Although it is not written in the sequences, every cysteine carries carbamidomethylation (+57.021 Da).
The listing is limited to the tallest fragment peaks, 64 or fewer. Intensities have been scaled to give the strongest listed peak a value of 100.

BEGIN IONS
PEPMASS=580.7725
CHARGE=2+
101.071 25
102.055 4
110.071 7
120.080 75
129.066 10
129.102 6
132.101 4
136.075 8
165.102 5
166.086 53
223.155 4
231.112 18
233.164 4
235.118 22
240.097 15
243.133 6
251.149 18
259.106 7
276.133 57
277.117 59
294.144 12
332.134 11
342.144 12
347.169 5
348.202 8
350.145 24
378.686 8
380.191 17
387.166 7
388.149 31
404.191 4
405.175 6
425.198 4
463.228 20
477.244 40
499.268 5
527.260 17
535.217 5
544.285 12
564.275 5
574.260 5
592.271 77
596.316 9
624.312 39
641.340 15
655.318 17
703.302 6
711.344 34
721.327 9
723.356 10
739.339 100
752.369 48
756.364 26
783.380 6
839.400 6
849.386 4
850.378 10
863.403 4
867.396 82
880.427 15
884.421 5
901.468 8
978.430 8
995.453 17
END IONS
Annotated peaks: y1 +F = 166.086 | y2 +Q = 294.144 | b3 +DPH = 350.145 | b4 +L = 463.228 | b5 +E = 592.271 | b6 +F = 739.339 | b7 +Q = 867.396 | b8 +Q = 995.453 | y2-H2O = 276.133 | y2-NH3 = 277.117 | y3-H2O = 404.191 | y3-NH3 = 405.175 | b3-H2O = 332.134 | b5-H2O = 574.260 | b6-H2O = 721.327 | b7-H2O = 849.386 | b7-NH3 = 850.378 | b7-H2O^2 = 425.198 | b8-NH3 = 978.430 | a5 = 564.275 | a6 = 711.344 | a7 = 839.400 | internal HL-CO = 223.155 | internal PH = 235.118 | internal LE = 243.133 | internal HL = 251.149 | internal PHL = 348.202 | internal HLE = 380.191 | internal PHLE = 477.244 | internal HLEF = 527.260 | internal PHLEF = 624.312 | internal PHLEFQ = 752.369 | Q immonium = 101.071 | E immonium = 102.055 | H immonium = 110.071 | F immonium = 120.080
Leading candidate: DPHLEFQQF
ID confidence: 0.99
Formula: C54H73N13O16
Theoretical neutral mass: 1159.5298 Da
Precursor mass error: +0.5 ppm
Bonds covered: 6 of 8
Observed mass: 1159.530 Da

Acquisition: Conditions of this sample: organism: Homo sapiens infected with Mycobacterium bovis BCG; strain: THP-1; material: macrophage-like cells (PMA-differentiated); treatment: infection with BCG-GFP; extract: HLA class I-bound peptides (W6/32 immunoprecipitation); fraction: pooled odd HPLC fractions. Protease digestion: not performed. Recorded on Orbitrap Fusion Lumos.